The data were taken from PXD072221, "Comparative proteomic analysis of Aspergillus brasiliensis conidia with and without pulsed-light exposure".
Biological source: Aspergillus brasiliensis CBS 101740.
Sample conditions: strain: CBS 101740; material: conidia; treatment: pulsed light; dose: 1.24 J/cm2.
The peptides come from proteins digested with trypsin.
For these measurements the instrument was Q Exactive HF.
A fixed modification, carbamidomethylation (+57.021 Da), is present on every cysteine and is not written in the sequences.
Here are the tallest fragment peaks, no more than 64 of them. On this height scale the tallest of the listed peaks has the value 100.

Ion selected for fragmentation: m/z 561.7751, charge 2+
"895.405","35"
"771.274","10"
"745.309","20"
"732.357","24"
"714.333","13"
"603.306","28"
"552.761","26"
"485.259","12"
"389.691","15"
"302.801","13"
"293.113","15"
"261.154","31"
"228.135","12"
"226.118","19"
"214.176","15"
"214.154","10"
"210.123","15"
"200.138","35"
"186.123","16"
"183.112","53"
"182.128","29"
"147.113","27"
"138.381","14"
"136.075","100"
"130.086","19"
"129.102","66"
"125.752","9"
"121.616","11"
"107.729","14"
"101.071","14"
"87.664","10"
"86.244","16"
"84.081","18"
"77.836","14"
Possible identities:
1. QVYEDQVNK (very strong)
Formula: C48H75N13O18
Monoisotopic mass: 1121.5353 Da
Error: +0.3 ppm
Explained intensity: 64%
Bond coverage: 5 of 8
From protein: ATP citrate synthase (ASPBRDRAFT_113236, A0A1L9V0Q9)
Location: 344-352
Species: Aspergillus brasiliensis
Measured neutral mass: 1121.536 Da
Marked peaks: 84.081 (imm(K-NH3)), 101.071 (a1), 129.102 (y1-H2O), 130.086 (y1-NH3), 136.075 (imm(Y)), 147.113 (y1), 200.138 (a2), 210.123 (b2-H2O), 228.135 (b2), 261.154 (y2), 293.113 (internal YE), 552.761 (prec-H2O^2+), 603.306 (y5), 714.333 (y6-H2O), 732.357 (y6), 745.309 (b6-H2O), 895.405 (y7)